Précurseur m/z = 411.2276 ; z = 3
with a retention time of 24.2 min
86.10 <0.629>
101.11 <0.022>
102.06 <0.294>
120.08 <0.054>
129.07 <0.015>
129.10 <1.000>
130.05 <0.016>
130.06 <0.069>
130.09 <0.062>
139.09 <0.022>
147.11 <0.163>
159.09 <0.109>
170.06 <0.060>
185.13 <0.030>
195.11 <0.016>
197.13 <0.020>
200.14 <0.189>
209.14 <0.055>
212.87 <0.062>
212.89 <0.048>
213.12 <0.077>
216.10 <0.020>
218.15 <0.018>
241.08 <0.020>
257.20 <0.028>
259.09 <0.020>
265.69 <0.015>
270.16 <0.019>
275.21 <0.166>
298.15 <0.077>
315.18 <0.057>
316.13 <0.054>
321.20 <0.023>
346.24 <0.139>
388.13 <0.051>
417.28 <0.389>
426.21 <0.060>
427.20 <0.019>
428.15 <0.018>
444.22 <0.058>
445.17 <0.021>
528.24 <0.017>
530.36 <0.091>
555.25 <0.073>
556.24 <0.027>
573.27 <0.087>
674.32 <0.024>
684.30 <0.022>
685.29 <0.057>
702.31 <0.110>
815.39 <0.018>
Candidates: {"KWEEELAAKK": "99%"}
Modified residues: none | Precursor mass error: +0.1 ppm | Share of listed intensity explained: 89% | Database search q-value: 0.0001 | Measured neutral mass: 1230.661 Da | Order not shown by the fragments: K1-W2
Matched peaks: 147.11 = y1 | 275.21 = y2 | 346.24 = y3 | 417.28 = y4 | 209.14 = y4++ | 530.36 = y5 | 265.69 = y5++ | 315.18 = b2 | 444.22 = b3 | 573.27 = b4 | 702.31 = b5 | 815.39 = b6 | 129.10 = y1-H2O | 130.09 = y1-NH3 | 257.20 = y2-H2O | 321.20 = y6-H2O++ | 298.15 = b2-NH3 | 426.21 = b3-H2O | 427.20 = b3-NH3 | 555.25 = b4-H2O | 556.24 = b4-NH3 | 684.30 = b5-H2O | 685.29 = b5-NH3 | 101.11 = a1 | 674.32 = a5 | 185.13 = internal LA | 200.14 = internal AK | 241.08 = internal EE-H2O | 259.09 = internal EE | 316.13 = internal WE | 388.13 = internal EEE | 445.17 = internal WEE | 86.10 = L/I immonium | 102.06 = E immonium | 159.09 = W immonium

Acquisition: The biological source of the sample is Dreissena polymorpha. The digest was prepared with trypsin. Acquisition instrument: Q Exactive HF.